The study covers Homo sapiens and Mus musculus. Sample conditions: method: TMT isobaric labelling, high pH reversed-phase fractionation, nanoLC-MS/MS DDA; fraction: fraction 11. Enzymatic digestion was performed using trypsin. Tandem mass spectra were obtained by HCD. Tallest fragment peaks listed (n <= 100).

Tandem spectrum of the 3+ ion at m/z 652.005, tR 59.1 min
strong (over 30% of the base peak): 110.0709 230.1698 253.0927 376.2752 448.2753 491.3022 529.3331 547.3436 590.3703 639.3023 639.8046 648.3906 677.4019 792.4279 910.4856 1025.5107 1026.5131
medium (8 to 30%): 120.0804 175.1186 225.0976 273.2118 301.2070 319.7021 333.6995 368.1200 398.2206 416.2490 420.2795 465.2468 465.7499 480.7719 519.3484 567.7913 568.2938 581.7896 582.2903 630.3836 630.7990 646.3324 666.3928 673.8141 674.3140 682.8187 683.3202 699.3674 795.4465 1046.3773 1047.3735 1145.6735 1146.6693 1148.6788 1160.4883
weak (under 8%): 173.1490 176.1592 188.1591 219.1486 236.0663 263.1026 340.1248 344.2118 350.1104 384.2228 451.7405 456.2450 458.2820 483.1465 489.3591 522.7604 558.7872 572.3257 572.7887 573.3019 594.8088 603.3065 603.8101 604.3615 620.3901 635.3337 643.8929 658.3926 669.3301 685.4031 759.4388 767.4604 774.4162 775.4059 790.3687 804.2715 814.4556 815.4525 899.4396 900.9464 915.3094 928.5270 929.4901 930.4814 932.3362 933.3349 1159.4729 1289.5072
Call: [TMT6plex]-AFVTFDDHDSVDK[TMT6plex] (confidence 99%)
Mods: a TMT 6/10/11-plex tag on the N-terminus and a TMT 6/10/11-plex tag on K13; Formula: C82[13C]8H134N18[15N]2O28; Calculated mass: 1952.9886 Da; Bond coverage: 11 of 12; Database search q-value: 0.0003; Specificity: one end was not made by the enzyme; Order taken from the database: F5-D6
What each peak is: 376.2752: y_1 | 491.3022: y_2 | 590.3703: y_3 | 677.4019: y_4 | 792.4279: y_5 | 929.4901: y_6 | 465.2468: y_6 2+ | 522.7604: y_7 2+ | 301.2070: b_1 | 448.2753: b_2 | 547.3436: b_3 | 648.3906: b_4 | 910.4856: b_6 | 1025.5107: b_7 | 581.7896: b_8 2+ | 639.3023: b_9 2+ | 682.8187: b_10 2+ | 774.4162: y_5-H2O | 775.4059: y_5-NH3 | 456.2450: y_6-H2O 2+ | 1026.5131: y_7-H2O | 529.3331: b_3-H2O | 630.3836: b_4-H2O | 572.7887: b_8-H2O 2+ | 673.8141: b_10-H2O 2+ | 273.2118: a_1 | 420.2795: a_2 | 519.3484: a_3 | 646.3324: p-NH3 3+ | 225.0976: int(DH-CO) | 253.0927: int(DH) | 263.1026: int(FD) | 340.1248: int(HDS) | 368.1200: int(DDH) | 483.1465: int(DDHD) | 110.0709: imm(H) | 120.0804: imm(F) | 230.1698: whole tag | 465.7499: y_6 2+ 13C | 582.2903: b_8 2+ 13C | 674.3140: b_10-H2O 2+ 13C | 683.3202: b_10 2+ 13C